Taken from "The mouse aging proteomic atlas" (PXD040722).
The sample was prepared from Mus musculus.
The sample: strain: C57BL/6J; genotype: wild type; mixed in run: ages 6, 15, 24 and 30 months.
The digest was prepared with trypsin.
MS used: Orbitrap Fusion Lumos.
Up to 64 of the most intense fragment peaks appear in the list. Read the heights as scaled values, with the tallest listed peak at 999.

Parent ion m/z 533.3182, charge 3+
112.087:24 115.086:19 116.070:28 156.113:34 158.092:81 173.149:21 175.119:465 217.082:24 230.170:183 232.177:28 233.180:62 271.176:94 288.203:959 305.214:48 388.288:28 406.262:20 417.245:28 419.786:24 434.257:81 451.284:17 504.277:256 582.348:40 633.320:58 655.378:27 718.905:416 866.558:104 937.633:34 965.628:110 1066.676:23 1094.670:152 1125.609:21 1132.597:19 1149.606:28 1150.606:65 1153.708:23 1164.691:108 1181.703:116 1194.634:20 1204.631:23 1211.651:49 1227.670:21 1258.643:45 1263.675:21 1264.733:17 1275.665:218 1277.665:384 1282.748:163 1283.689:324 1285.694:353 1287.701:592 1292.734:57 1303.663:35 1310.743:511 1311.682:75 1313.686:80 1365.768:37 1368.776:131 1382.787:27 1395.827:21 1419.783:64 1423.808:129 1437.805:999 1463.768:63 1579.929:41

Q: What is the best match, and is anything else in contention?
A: [TMTpro]-EK[TMTpro]VESELR
Estimated confidence: 99%

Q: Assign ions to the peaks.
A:
- 175.12: y1 +R
- 288.20: y2 +L
- 417.25: y3 +E
- 504.28: y4 +S
- 633.32: y5 +E
- 1164.69: y7 +K[TMTpro]V
- 434.26: b1 +[TMTpro]-E
- 866.56: b2 +K[TMTpro]
- 965.63: b3 +V
- 1094.67: b4 +E
- 1181.70: b5 +S
- 1310.74: b6 +E
- 158.09: y1-NH3
- 271.18: y2-NH3
- 582.35: b5-H2O++
- 1292.73: b6-H2O
- 406.26: a1
- 937.63: a3
- 1066.68: a4
- 1153.71: a5
- 1282.75: a6
- 217.08: internal ES
- 112.09: immonium R-NH3
- 305.21: intact tag

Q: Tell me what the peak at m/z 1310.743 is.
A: Peak at m/z 1310.743, assigned b6: the first 6 residues (EKVESE), charge 1+.